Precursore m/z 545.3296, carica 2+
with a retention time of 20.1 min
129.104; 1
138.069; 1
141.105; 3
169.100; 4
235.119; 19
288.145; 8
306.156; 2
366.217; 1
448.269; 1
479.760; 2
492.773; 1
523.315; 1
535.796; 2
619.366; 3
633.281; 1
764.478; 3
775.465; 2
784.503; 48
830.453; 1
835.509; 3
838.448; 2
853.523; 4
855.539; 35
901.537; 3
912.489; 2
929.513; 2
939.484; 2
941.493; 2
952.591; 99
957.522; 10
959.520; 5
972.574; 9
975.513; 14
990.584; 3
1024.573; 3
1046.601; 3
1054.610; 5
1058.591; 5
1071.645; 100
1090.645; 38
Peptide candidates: {"HPAPTRKIAV": 0.99}
Modifications: none | Elemental formula: C49H84N16O12 | Theoretical neutral mass: 1088.6455 Da | Mass error: -0.7 ppm | Explained intensity: 49% | Backbone bonds with an ion: 5 of 9 | Organism: Homo sapiens | Order taken from the database: P4-I8
Annotated peaks:
* 784.50 = y7+
* 855.54 = y8+
* 952.59 = y9+
* 235.12 = b2+
* 306.16 = b3+
* 901.54 = b8+
* 972.57 = b9+
* 288.15 = b3-H2O+

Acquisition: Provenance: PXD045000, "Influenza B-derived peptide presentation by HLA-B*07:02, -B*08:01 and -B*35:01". The specimen is from Homo sapiens. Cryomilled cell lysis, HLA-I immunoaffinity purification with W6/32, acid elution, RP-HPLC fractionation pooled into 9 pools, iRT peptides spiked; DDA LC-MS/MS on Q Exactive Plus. Conditions of this sample: strain: C1R.B*07:02; material: B-lymphoblastoid cells; genotype: transfected with HLA-B*07:02; treatment: uninfected; extract: HLA class I peptides immunopurified with W6/32 antibody; fraction: pool 9. No protease was added before measurement.